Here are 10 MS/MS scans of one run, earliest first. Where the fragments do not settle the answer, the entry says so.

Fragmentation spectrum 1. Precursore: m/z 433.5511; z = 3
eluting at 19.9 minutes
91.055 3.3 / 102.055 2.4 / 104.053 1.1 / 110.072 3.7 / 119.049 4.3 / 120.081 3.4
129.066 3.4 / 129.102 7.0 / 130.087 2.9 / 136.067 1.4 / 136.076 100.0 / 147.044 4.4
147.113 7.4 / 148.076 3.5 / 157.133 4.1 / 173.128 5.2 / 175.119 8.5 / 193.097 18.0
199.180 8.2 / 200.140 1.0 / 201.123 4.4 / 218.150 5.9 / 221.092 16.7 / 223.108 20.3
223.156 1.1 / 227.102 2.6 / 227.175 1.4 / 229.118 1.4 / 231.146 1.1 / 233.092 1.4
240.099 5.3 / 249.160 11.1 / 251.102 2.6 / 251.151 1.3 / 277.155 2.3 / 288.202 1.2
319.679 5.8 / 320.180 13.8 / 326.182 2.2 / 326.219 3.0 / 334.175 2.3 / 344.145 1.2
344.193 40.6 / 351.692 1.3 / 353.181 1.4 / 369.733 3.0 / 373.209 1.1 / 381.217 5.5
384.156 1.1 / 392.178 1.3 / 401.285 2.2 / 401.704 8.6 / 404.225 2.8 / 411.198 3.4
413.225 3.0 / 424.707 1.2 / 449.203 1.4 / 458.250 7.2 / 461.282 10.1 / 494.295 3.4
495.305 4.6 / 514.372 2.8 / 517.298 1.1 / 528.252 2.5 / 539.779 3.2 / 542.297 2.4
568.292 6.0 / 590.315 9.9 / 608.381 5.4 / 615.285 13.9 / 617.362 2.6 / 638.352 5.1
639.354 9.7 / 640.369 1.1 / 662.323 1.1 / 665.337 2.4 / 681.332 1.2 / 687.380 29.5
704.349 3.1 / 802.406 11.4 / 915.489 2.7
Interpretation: YGYIDPEGTKR (confidence 0.99)
Elemental formula: C58H87N15O19
Cleavages seen: 7 of 10
Peaks accounted for: [(175.119, "y1"), (461.282, "y4"), (231.146, "y4²⁺"), (687.380, "y6"), (344.193, "y6²⁺"), (802.406, "y7"), (401.704, "y7²⁺"), (915.489, "y8"), (458.250, "y8²⁺"), (539.779, "y9²⁺"), (568.292, "y10²⁺"), (221.092, "b2"), (384.156, "b3"), (193.097, "a2"), (201.123, "internal ID-CO"), (227.102, "internal PE"), (229.118, "internal ID"), (249.160, "internal YI-CO"), (277.155, "internal YI"), (334.175, "internal GYI"), (392.178, "internal YID"), (449.203, "internal GYID"), (102.055, "imm. E"), (136.076, "imm. Y")]

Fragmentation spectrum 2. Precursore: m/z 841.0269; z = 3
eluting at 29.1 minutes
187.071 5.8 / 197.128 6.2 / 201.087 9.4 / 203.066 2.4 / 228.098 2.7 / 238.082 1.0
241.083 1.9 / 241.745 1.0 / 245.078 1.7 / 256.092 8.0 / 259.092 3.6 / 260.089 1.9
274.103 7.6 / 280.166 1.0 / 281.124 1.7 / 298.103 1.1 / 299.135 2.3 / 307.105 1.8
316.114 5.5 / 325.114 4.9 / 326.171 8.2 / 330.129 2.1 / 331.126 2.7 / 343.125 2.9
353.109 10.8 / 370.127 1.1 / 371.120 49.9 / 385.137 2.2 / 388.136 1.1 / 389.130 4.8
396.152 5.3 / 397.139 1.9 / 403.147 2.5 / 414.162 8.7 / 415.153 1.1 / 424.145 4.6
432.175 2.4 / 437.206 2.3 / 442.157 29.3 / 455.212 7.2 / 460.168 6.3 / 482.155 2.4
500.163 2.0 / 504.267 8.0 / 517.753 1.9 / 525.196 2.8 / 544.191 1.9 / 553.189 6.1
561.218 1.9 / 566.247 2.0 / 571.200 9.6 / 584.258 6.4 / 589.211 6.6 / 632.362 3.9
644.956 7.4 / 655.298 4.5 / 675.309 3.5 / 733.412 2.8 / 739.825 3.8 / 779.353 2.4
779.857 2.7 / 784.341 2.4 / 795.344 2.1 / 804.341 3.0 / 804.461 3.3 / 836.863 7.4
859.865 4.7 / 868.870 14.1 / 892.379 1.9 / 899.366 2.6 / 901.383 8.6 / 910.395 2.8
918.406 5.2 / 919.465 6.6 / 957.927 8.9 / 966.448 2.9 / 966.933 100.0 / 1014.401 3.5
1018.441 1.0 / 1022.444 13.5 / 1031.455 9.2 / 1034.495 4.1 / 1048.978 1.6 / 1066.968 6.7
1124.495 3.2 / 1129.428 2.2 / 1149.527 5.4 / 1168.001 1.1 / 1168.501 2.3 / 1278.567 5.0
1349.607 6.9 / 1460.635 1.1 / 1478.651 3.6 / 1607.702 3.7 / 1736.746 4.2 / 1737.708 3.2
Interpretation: EGSDAEPVEEEAEDDDATKKDEL (confidence 0.99)
Elemental formula: C101H157N25O50
Cleavages seen: 17 of 22
Peaks accounted for: [(504.267, "y4"), (632.362, "y5"), (733.412, "y6"), (919.465, "y8"), (1034.495, "y9"), (517.753, "y9²⁺"), (1149.527, "y10"), (1278.567, "y11"), (1349.607, "y12"), (675.309, "y12²⁺"), (1478.651, "y13"), (739.825, "y13²⁺"), (1607.702, "y14"), (804.341, "y14²⁺"), (1736.746, "y15"), (868.870, "y15²⁺"), (918.406, "y16²⁺"), (966.933, "y17²⁺"), (1031.455, "y18²⁺"), (1066.968, "y19²⁺"), (1124.495, "y20²⁺"), (1168.001, "y21²⁺"), (187.071, "b2"), (274.103, "b3"), (389.130, "b4"), (460.168, "b5"), (589.211, "b6"), (1460.635, "y13-H2O"), (795.344, "y14-H2O²⁺"), (859.865, "y15-H2O²⁺"), (957.927, "y17-H2O²⁺"), (1022.444, "y18-H2O²⁺"), (256.092, "b3-H2O"), (371.120, "b4-H2O"), (442.157, "b5-H2O"), (571.200, "b6-H2O"), (432.175, "a5"), (561.218, "a6"), (197.128, "internal PV"), (201.087, "internal AE"), (203.066, "internal SD"), (241.083, "internal EE-H2O"), (245.078, "internal ED"), (259.092, "internal EE"), (260.089, "internal GSD"), (298.103, "internal DAE-H2O"), (316.114, "internal DAE"), (326.171, "internal EPV"), (330.129, "internal EEA"), (331.126, "internal GSDA"), (370.127, "internal EEE-H2O"), (388.136, "internal EEE"), (403.147, "internal SDAE"), (455.212, "internal EPVE"), (584.258, "internal PVEEE"), (655.298, "internal PVEEEA"), (1168.501, "y21²⁺ isotope")]

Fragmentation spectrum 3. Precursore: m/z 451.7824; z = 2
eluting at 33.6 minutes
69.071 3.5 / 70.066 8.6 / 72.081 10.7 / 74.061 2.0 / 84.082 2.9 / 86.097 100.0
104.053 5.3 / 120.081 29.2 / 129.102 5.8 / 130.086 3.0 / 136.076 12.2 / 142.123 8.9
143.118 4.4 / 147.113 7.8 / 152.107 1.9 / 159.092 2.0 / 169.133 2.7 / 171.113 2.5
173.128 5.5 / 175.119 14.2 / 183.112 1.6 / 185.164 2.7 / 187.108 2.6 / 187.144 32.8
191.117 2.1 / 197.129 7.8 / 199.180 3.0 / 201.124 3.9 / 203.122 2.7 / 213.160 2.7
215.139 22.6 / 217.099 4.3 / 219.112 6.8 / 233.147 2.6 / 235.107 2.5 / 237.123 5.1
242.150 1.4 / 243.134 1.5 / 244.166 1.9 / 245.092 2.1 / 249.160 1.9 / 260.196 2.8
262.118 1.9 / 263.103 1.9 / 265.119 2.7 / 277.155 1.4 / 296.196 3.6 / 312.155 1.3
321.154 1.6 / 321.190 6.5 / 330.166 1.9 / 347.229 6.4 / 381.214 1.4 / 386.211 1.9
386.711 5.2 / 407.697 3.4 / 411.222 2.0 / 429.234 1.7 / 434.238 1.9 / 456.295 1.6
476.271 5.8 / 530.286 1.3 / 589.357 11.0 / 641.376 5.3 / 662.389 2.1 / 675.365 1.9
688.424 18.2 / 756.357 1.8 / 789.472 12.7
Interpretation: ITVLESIK (confidence 0.99)
Elemental formula: C41H75N9O13
Cleavages seen: 7 of 7
Peaks accounted for: [(147.113, "y1"), (260.196, "y2"), (347.229, "y3"), (476.271, "y4"), (589.357, "y5"), (688.424, "y6"), (789.472, "y7"), (215.139, "b2"), (129.102, "y1-H2O"), (130.086, "y1-NH3"), (197.129, "b2-H2O"), (296.196, "b3-H2O"), (187.144, "a2"), (173.128, "internal TV-CO"), (183.112, "internal TV-H2O"), (185.164, "internal VL-CO"), (201.124, "internal TV"), (213.160, "internal VL"), (243.134, "internal LE"), (312.155, "internal LES-H2O"), (330.166, "internal LES"), (429.234, "internal VLES"), (72.081, "imm. V"), (74.061, "imm. T"), (84.082, "imm. K-NH3"), (86.097, "imm. L/I")]

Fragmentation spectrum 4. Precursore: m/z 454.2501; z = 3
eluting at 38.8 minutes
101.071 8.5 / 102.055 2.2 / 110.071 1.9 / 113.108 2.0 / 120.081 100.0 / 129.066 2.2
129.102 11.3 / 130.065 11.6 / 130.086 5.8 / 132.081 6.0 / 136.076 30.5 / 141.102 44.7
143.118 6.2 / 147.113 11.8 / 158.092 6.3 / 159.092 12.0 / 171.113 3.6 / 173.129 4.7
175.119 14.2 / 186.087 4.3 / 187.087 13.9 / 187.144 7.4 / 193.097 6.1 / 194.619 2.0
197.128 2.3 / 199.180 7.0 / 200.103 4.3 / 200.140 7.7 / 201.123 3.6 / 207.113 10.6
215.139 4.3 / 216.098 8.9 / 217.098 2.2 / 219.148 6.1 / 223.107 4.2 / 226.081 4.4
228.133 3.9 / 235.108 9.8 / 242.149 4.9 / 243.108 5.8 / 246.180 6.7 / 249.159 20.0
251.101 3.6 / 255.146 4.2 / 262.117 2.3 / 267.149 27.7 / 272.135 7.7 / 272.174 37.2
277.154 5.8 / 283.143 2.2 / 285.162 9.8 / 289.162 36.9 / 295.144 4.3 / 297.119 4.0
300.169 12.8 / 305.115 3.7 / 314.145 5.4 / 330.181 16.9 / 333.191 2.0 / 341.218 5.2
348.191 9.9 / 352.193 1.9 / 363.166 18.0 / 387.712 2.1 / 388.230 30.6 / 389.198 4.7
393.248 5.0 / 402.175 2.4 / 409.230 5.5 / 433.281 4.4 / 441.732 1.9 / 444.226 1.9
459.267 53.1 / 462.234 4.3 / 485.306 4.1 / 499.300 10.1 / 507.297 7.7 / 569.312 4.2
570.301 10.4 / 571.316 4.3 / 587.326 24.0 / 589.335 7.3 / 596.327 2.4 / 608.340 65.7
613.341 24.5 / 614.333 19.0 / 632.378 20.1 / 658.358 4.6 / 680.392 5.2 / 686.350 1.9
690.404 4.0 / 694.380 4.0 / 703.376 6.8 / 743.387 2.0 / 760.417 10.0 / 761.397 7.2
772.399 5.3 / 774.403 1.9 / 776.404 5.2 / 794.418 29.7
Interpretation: FSIIQNAQAVGGR (confidence 0.99)
Elemental formula: C59H97N19O18
Cleavages seen: 9 of 12
Peaks accounted for: [(175.119, "y1"), (289.162, "y3"), (388.230, "y4"), (194.619, "y4²⁺"), (459.267, "y5"), (587.326, "y6"), (658.358, "y7"), (772.399, "y8"), (235.108, "b2"), (348.191, "b3"), (589.335, "b5"), (703.376, "b6"), (158.092, "y1-NH3"), (272.135, "y3-NH3"), (570.301, "y6-NH3"), (217.098, "b2-H2O"), (330.181, "b3-H2O"), (686.350, "b6-NH3"), (207.113, "a2"), (228.133, "internal AVG"), (314.145, "internal QNA"), (101.071, "imm. Q"), (120.081, "imm. F")]

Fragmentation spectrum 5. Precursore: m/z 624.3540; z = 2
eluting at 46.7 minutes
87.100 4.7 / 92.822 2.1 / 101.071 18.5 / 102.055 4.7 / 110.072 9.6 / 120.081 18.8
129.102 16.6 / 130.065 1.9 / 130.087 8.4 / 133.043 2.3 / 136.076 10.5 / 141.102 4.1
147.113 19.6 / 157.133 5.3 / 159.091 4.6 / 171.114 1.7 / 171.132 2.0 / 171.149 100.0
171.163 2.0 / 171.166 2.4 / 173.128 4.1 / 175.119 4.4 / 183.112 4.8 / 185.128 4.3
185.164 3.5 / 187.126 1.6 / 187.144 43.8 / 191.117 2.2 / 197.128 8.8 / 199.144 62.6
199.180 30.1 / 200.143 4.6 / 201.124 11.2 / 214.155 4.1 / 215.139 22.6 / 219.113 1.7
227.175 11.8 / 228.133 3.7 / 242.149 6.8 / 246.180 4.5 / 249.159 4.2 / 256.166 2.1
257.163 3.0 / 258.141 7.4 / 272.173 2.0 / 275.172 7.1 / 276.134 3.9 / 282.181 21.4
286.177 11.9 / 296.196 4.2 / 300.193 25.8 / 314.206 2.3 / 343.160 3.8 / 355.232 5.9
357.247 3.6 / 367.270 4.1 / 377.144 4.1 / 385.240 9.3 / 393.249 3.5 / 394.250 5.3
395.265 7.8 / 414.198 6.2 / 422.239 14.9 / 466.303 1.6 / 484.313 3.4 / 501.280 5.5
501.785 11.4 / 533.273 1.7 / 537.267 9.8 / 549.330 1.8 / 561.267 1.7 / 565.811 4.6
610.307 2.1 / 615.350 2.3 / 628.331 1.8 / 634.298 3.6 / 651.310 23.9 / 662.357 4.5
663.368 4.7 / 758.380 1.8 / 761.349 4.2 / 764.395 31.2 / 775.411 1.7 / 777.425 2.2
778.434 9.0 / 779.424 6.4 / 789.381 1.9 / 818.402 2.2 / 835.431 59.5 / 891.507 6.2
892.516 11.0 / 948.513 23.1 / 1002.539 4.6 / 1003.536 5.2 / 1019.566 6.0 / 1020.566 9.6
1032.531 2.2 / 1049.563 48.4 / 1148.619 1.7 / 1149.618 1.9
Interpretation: VVTLALNDFQK (confidence 0.99)
Elemental formula: C57H94N14O17
Cleavages seen: 9 of 10
Peaks accounted for: [(147.113, "y1"), (275.172, "y2"), (422.239, "y3"), (537.267, "y4"), (651.310, "y5"), (764.395, "y6"), (835.431, "y7"), (948.513, "y8"), (1049.563, "y9"), (199.144, "b2"), (300.193, "b3"), (484.313, "b5"), (129.102, "y1-H2O"), (130.087, "y1-NH3"), (257.163, "y2-H2O"), (818.402, "y7-NH3"), (1032.531, "y9-NH3"), (565.811, "y10-H2O²⁺"), (282.181, "b3-H2O"), (395.265, "b4-H2O"), (466.303, "b5-H2O"), (171.149, "a2"), (615.350, "precursor-H2O²⁺"), (157.133, "internal LA-CO"), (173.128, "internal VT-CO"), (183.112, "internal VT-H2O"), (185.128, "internal LA"), (187.144, "internal TL-CO"), (197.128, "internal TL-H2O"), (201.124, "internal VT"), (215.139, "internal TL"), (228.133, "internal LN"), (276.134, "internal FQ"), (286.177, "internal TLA"), (296.196, "internal VTL-H2O"), (314.206, "internal VTL"), (343.160, "internal LND"), (377.144, "internal NDF"), (414.198, "internal ALND"), (101.071, "imm. Q"), (120.081, "imm. F")]

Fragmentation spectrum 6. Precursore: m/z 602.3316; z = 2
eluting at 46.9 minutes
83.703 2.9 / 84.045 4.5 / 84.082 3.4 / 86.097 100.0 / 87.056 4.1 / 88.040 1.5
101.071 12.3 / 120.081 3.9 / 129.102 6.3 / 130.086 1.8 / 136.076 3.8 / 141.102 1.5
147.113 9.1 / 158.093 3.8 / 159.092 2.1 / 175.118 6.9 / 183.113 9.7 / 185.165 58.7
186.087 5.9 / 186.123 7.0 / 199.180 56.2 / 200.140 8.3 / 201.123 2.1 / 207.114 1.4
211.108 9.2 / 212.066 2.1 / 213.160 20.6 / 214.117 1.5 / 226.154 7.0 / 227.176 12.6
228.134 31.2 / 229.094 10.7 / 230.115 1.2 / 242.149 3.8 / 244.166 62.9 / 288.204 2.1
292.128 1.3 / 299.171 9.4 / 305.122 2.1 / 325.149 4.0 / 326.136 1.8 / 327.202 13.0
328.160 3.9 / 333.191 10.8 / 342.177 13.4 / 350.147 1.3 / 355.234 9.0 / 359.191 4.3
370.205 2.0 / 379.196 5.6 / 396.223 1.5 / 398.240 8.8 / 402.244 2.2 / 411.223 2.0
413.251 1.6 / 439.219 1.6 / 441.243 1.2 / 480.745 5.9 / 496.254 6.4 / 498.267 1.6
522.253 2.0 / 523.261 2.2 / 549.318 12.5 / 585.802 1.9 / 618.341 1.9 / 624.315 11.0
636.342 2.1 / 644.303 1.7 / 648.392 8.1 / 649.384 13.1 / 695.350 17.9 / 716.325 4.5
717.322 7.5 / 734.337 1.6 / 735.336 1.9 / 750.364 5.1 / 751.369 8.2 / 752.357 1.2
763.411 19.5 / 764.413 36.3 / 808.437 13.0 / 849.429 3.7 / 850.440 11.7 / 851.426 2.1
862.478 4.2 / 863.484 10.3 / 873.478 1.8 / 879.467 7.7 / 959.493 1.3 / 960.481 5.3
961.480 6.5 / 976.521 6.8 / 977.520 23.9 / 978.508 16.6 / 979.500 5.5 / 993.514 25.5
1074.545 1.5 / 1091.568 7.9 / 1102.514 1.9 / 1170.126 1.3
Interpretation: INNVDVFNLR (confidence 0.90)
Elemental formula: C53H86N16O16
Cleavages seen: 8 of 9
Peaks accounted for: [(175.118, "y1"), (288.204, "y2"), (402.244, "y3"), (549.318, "y4"), (648.392, "y5"), (763.411, "y6"), (862.478, "y7"), (976.521, "y8"), (228.134, "b2"), (342.177, "b3"), (441.243, "b4"), (158.093, "y1-NH3"), (959.493, "y8-NH3"), (211.108, "b2-NH3"), (325.149, "b3-NH3"), (200.140, "a2"), (413.251, "a4"), (328.160, "internal NNV"), (86.097, "imm. L/I"), (87.056, "imm. N"), (88.040, "imm. D"), (120.081, "imm. F")]
Likely co-fragmented peptide: LIQVDLYDPK (2+, m/z 602.33): y1 147.113, b2 227.176, y2 244.166, b3 355.234, y3 359.191, y4 522.253, y6 750.364

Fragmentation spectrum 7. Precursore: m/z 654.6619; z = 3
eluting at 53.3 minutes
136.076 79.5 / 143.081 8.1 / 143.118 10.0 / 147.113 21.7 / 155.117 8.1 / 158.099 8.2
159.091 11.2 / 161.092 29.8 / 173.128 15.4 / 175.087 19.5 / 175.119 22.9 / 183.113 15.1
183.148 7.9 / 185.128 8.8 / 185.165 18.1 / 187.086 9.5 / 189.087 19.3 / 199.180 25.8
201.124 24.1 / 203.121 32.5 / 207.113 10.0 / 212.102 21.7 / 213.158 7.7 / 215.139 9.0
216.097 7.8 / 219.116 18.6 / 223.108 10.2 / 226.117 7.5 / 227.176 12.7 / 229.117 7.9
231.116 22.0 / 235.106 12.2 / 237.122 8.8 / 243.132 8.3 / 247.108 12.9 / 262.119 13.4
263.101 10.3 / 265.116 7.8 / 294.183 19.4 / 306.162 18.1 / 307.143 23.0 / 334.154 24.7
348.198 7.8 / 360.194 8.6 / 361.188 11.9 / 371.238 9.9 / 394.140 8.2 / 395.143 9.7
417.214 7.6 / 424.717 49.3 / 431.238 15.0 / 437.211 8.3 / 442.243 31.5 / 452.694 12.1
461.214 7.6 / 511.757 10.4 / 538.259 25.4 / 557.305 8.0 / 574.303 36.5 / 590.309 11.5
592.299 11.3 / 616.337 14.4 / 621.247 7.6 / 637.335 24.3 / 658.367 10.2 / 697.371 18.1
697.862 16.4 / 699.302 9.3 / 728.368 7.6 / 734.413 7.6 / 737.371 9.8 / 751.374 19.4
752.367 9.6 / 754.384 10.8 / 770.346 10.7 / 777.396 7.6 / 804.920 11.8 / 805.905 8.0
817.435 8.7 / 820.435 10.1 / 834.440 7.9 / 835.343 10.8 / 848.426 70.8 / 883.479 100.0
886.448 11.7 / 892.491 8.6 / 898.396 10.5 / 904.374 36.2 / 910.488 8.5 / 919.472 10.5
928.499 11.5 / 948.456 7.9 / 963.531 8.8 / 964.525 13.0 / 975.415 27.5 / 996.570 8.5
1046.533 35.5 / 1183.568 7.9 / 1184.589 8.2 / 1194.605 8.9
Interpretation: MVIAMESGM(ox)IPQNLHFK (confidence 0.35) or MVIAM(ox)ESGMIPQNLHFK (confidence 0.30) or M(ox)VIAMESGMIPQNLHFK (confidence 0.25)
Peaks accounted for, taking the likeliest candidate: [(147.113, "y1"), (294.183, "y2"), (431.238, "y3"), (658.367, "y5"), (883.479, "y7"), (442.243, "y7²⁺"), (996.570, "y8"), (231.116, "b2"), (592.299, "y10-NH3²⁺"), (203.121, "a2")]

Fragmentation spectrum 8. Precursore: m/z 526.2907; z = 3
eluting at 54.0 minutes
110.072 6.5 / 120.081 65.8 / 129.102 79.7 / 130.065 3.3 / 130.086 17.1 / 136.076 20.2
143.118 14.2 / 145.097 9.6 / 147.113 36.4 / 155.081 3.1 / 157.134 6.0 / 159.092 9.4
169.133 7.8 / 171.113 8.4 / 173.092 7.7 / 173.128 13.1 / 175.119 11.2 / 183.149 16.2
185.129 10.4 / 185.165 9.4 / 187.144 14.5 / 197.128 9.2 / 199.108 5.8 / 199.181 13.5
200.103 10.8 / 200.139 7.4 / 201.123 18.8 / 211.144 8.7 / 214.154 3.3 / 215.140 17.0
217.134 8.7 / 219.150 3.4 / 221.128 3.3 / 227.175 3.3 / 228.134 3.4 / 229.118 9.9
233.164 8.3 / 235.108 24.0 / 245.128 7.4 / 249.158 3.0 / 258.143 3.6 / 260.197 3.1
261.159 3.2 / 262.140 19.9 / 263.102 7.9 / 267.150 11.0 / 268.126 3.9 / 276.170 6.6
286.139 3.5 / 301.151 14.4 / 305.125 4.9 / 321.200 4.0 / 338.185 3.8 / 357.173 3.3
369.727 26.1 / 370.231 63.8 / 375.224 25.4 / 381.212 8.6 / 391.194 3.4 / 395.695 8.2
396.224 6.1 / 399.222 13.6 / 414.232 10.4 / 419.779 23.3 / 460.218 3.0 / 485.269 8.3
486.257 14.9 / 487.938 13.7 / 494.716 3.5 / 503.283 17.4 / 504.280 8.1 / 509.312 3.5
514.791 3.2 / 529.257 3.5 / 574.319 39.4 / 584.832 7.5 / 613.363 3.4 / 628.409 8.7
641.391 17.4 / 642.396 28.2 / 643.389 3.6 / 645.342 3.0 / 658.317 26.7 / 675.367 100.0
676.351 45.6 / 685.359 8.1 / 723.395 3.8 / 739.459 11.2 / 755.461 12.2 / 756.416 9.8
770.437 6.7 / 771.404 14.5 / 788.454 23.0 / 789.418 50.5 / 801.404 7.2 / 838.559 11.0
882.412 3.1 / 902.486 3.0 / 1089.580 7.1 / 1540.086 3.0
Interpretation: DFKPTSLLTAQLDK (confidence 0.99)
Elemental formula: C71H117N17O23
Cleavages seen: 9 of 13
Peaks accounted for: [(147.113, "y1"), (262.140, "y2"), (375.224, "y3"), (503.283, "y4"), (574.319, "y5"), (675.367, "y6"), (338.185, "y6²⁺"), (788.454, "y7"), (396.224, "y11³⁺"), (263.102, "b2"), (391.194, "b3"), (789.418, "b7"), (902.486, "b8"), (129.102, "y1-H2O"), (130.086, "y1-NH3"), (485.269, "y4-H2O"), (486.257, "y4-NH3"), (770.437, "y7-H2O"), (584.832, "y11-H2O²⁺"), (658.317, "b6-H2O"), (771.404, "b7-H2O"), (235.108, "a2"), (286.139, "internal PTS"), (301.151, "internal TAQ"), (399.222, "internal PTSL"), (414.232, "internal KPTS"), (120.081, "imm. F")]

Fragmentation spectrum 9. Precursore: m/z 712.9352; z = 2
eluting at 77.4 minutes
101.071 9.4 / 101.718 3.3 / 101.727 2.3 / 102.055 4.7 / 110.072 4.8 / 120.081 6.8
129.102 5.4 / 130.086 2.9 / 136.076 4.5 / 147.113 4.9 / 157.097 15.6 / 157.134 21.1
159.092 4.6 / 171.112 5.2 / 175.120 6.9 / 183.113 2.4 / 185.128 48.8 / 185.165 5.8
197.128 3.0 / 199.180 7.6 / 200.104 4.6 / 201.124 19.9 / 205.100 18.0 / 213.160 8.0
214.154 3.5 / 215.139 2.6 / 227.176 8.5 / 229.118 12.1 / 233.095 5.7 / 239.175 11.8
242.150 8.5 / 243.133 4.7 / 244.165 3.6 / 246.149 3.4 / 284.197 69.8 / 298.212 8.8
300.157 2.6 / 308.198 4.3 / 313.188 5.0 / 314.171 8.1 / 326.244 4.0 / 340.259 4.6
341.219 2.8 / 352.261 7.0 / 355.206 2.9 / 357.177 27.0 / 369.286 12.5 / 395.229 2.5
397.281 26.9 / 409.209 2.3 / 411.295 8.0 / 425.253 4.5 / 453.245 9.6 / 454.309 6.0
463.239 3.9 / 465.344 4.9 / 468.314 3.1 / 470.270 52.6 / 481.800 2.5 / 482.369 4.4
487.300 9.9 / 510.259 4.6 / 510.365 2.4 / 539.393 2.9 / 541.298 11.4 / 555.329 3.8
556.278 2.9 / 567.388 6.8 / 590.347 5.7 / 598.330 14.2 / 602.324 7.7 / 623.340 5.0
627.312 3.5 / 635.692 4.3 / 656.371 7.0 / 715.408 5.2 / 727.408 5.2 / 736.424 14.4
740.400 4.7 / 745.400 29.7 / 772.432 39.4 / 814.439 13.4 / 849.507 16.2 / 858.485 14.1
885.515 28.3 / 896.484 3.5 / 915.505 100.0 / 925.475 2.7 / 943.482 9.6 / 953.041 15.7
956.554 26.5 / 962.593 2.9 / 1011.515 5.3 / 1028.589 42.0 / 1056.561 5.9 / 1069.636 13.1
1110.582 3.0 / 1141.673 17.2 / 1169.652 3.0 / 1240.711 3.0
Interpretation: LAVLLGLFQPPTR (confidence 0.99)
Elemental formula: C68H113N17O16
Cleavages seen: 9 of 12
Peaks accounted for: [(175.120, "y1"), (470.270, "y4"), (598.330, "y5"), (745.400, "y6"), (858.485, "y7"), (915.505, "y8"), (1028.589, "y9"), (1141.673, "y10"), (185.128, "b2"), (284.197, "b3"), (397.281, "b4"), (510.365, "b5"), (567.388, "b6"), (355.206, "y3-H2O"), (453.245, "y4-NH3"), (157.134, "a2"), (369.286, "a4"), (482.369, "a5"), (539.393, "a6"), (171.112, "internal AV"), (185.165, "internal VL-CO"), (199.180, "internal LL-CO"), (213.160, "internal VL"), (227.176, "internal LL"), (326.244, "internal VLL"), (101.071, "imm. Q"), (120.081, "imm. F")]
Likely co-fragmented peptide: DIQLALGLDLQAR (2+, m/z 713.41): b2 229.118, b3 357.177, y4 487.300, b5 541.298, y5 602.324, y6 715.408, y7 772.432, y8 885.515, y9 956.554, y10 1069.636

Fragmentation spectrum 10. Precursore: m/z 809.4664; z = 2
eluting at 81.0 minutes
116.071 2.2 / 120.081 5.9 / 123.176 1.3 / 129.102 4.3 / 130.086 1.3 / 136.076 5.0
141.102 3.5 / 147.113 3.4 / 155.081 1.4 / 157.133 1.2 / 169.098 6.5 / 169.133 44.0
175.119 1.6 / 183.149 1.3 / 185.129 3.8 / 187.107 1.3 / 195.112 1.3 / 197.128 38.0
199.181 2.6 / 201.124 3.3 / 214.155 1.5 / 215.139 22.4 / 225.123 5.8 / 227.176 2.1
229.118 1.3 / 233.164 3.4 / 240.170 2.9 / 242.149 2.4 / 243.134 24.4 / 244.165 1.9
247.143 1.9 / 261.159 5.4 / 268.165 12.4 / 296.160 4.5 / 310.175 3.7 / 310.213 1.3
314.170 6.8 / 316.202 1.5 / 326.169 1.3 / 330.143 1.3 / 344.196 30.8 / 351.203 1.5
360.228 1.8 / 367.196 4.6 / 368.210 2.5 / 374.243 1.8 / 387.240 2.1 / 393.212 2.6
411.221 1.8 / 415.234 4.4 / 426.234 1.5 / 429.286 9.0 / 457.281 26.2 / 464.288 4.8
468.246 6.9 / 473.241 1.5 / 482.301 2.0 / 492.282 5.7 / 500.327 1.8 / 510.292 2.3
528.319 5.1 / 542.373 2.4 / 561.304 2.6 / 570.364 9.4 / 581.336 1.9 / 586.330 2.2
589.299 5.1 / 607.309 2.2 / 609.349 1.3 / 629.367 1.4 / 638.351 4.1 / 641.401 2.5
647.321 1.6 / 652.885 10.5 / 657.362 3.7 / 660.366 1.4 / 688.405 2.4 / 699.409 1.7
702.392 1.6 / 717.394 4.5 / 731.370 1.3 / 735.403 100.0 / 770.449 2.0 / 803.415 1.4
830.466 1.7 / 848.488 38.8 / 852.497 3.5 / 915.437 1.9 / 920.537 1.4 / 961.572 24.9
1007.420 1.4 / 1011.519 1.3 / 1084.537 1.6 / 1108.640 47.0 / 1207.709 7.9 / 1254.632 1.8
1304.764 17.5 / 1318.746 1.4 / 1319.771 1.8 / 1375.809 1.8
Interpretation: ELAPVFIIPGLTGYK (confidence 0.99)
Elemental formula: C79H124N16O20
Cleavages seen: 13 of 14
Peaks accounted for: [(147.113, "y1"), (310.175, "y2"), (367.196, "y3"), (468.246, "y4"), (581.336, "y5"), (638.351, "y6"), (735.403, "y7"), (368.210, "y7²⁺"), (848.488, "y8"), (961.572, "y9"), (1108.640, "y10"), (1207.709, "y11"), (1304.764, "y12"), (652.885, "y12²⁺"), (1375.809, "y13"), (688.405, "y13²⁺"), (243.134, "b2"), (314.170, "b3"), (411.221, "b4"), (510.292, "b5"), (657.362, "b6"), (770.449, "b7"), (129.102, "y1-H2O"), (130.086, "y1-NH3"), (717.394, "y7-H2O"), (225.123, "b2-H2O"), (296.160, "b3-H2O"), (393.212, "b4-H2O"), (492.282, "b5-H2O"), (215.139, "a2"), (482.301, "a5"), (629.367, "a6"), (141.102, "internal AP-CO"), (155.081, "internal PG"), (157.133, "internal LA-CO"), (169.098, "internal AP"), (169.133, "internal PV-CO"), (185.129, "internal LA"), (197.128, "internal PV"), (199.181, "internal II-CO"), (227.176, "internal II"), (233.164, "internal FI-CO"), (247.143, "internal VF"), (261.159, "internal FI"), (268.165, "internal APV"), (344.196, "internal PVF"), (360.228, "internal VFI"), (374.243, "internal FII"), (415.234, "internal APVF"), (426.234, "internal PGLTG"), (457.281, "internal PVFI"), (570.364, "internal PVFII"), (589.299, "internal PGLTGY"), (120.081, "imm. F"), (136.076, "imm. Y")]

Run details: The analysed material came from Psylliodes chrysocephalus. Recorded for this sample: material: whole body, adult females (pool of 4). The digest was prepared with trypsin. The fragmentation method was HCD, and the measurements were made on Q Exactive.